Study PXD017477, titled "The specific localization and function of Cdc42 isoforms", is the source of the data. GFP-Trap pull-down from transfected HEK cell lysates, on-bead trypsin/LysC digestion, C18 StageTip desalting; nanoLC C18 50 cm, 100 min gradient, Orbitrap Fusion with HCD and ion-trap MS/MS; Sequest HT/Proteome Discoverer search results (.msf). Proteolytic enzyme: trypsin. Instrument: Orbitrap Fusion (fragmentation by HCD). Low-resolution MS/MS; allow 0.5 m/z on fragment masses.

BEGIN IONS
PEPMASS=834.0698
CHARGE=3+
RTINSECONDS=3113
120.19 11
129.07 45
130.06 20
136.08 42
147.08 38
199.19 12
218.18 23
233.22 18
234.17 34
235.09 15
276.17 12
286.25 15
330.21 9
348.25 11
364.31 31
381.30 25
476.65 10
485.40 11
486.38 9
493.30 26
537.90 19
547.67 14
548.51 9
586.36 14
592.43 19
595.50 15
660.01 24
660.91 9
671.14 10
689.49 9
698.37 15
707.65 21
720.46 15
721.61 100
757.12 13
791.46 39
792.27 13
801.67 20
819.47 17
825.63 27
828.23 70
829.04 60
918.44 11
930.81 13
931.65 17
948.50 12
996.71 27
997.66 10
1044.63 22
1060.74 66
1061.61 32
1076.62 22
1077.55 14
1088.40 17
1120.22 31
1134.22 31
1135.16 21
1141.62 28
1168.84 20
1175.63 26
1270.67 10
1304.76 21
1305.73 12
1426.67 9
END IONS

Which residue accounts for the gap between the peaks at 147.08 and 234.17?
A gap of 87.09 fits serine (S), residue mass 87.03.

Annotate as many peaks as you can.
  147.08 y1 +K
  234.17 y2 +S
  381.30 y3 +F
  918.44 y7
  537.90 y8²⁺ +R
  595.50 y9²⁺ +D
  660.01 y10²⁺ +E
  791.46 y19³⁺
  286.25 b2 +ER
  1426.67 b12
  996.71 b16²⁺
  1060.74 b17²⁺ +Q
  707.65 b17³⁺
  1134.22 b18²⁺ +F
  129.07 y1-H2O
  493.30 b4-H2O
  828.23 precursor-H2O³⁺
  120.19 F immonium

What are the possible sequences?
ERKPLENLSDEDRFMMQFSK
Confidence in the match: very strong
Other possibilities: none in contention

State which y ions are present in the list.
y1, y2, y3, y7, y8, y9, y10 and y19.

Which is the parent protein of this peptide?
Formin-like protein 2 (FMNL2, Q96PY5), residues 755 to 774.